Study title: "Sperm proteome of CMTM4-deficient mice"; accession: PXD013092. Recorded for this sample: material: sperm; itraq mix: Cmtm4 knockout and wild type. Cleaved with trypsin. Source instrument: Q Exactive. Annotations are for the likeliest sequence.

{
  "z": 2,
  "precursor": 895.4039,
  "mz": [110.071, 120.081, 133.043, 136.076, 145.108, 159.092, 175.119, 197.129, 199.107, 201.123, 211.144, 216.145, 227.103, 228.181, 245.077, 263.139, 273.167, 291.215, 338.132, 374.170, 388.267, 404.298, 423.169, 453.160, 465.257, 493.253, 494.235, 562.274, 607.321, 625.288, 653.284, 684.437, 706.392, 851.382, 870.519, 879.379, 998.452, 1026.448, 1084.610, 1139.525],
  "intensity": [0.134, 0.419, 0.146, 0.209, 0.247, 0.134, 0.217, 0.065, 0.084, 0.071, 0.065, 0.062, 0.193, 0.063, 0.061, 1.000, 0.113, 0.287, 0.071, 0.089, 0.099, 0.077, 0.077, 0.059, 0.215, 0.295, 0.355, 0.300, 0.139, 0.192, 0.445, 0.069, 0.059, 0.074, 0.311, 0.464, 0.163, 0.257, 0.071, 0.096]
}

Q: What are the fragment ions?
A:
mz,ion
263.139,y2
423.169,y3
273.167,b1
493.253,b3
653.284,b4
879.379,b6
1026.448,b7
1139.525,b8
465.257,a3
625.288,a4
851.382,a6
998.452,a7
199.107,int(PE-CO)
227.103,int(PE)
374.170,int(PEF)
120.081,Imm-F
133.043,Imm-C(cam)
136.076,Imm-Y
145.108,tag ion

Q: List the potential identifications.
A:
1) [iTRAQ4plex]-QGYC[Carbamidomethyl]PEFLLDC[Carbamidomethyl]PF - 99%

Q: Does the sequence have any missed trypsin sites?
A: Missed cleavages: none.

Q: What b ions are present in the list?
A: b1, b3, b4, b6, b7 and b8.